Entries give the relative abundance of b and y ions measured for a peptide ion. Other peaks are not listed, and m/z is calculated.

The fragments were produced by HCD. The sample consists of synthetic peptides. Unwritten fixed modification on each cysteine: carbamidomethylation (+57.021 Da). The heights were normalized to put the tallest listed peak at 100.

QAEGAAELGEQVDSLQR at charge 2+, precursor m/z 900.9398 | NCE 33
175.119[14] "y(1)+"
200.103[20] "b(2)+"
303.178[9] "y(2)+"
329.146[25] "b(3)+"
386.167[4] "b(4)+"
416.262[6] "y(3)+"
457.204[6] "b(5)+"
503.294[52] "y(4)+"
528.241[5] "b(6)+"
572.801[1] "y(10)++"
618.321[26] "y(5)+"
657.284[6] "b(7)+"
717.389[18] "y(6)+"
770.368[2] "b(8)+"
845.448[27] "y(7)+"
974.490[17] "y(8)+"
1031.512[100] "y(9)+"
1144.596[54] "y(10)+"
1273.638[31] "y(11)+"
1344.675[32] "y(12)+"
1415.713[7] "y(13)+"
1472.734[14] "y(14)+"
1601.777[5] "y(15)+"

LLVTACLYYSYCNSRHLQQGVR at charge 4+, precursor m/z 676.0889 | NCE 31
175.119[10] "y(1)+"
227.175[75] "b(2)+"
326.244[4] "b(3)+"
427.292[4] "b(4)+"
506.585[5] "y(12)+++"
535.595[6] "y(13)+++"
540.805[5] "y(9)++"
597.826[8] "y(10)++"
644.304[10] "y(15)+++"
677.841[18] "y(11)++"
735.342[28] "y(17)+++"
759.021[8] "y(18)+++"
759.373[35] "y(12)++"
792.704[16] "y(19)+++"
802.889[67] "y(13)++"
825.727[7] "y(20)+++"
884.421[100] "y(14)++"
965.952[98] "y(15)++"
1022.495[42] "y(16)++"
1102.510[26] "y(17)++"
1138.028[16] "y(18)++"
1188.552[10] "y(19)++"

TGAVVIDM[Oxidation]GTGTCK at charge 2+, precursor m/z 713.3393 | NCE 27
147.113[4] "y(1)+"
159.076[12] "b(2)+"
230.114[69] "b(3)+"
307.143[8] "y(2)+"
329.182[68] "b(4)+"
408.191[4] "y(3)+"
428.250[38] "b(5)+"
465.213[9] "y(4)+"
499.718[5] "y(9)++"
541.334[9] "b(6)+"
549.252[7] "y(10)++"
566.260[4] "y(5)+"
598.786[8] "y(11)++"
623.282[13] "y(6)+"
656.361[3] "b(7)+"
770.317[16] "y(7)+"
885.344[62] "y(8)+"
998.428[100] "y(9)+"
1097.497[91] "y(10)+"
1196.565[13] "y(11)+"